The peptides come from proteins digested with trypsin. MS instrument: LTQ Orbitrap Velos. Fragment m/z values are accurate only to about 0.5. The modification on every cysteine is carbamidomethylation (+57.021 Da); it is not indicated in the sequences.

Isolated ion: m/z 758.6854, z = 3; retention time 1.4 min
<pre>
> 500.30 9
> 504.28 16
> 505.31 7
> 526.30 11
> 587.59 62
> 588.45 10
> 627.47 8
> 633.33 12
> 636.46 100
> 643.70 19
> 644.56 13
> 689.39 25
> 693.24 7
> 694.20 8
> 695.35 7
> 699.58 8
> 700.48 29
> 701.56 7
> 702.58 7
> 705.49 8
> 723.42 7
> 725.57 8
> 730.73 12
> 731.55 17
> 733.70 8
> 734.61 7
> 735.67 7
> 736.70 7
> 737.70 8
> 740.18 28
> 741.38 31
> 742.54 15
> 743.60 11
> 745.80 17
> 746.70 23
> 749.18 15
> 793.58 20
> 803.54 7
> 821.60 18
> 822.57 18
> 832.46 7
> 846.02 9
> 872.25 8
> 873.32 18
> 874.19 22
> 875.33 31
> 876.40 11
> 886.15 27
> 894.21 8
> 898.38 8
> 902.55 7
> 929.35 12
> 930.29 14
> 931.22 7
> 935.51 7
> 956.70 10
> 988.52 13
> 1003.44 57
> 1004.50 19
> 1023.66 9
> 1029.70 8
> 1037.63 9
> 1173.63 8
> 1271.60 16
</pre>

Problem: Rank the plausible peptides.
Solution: AEFGVEELQPWDIAYYSEK
Conf.: 99%

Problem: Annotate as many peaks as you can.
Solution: 504.28 [b5]; 505.31 [b5 M+1]; 526.30 [y4]; 587.59 [y9(2+)]; 627.47 [y10-18(2+)]; 633.33 [b6]; 636.46 [y10(2+)]; 643.70 [b11(2+)]; 689.39 [y5]; 700.48 [y11(2+)]; 793.58 [b14(2+)]; 821.60 [y13(2+)]; 873.32 [y7]; 875.33 [b8 or b15(2+)]; 886.15 [y14(2+)]; 935.51 [y15(2+)]; 956.70 [b16(2+)]; 988.52 [y8]; 1003.44 [b9]; 1004.50 [b9 M+1]; 1037.63 [y17(2+)]; 1271.60 [y10]

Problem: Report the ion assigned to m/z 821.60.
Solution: The peak at m/z 821.60 comes from y13(2+), that is, the last 13 residues (ELQPWDIAYYSEK), charge 2+.

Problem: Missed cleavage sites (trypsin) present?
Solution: No site was missed.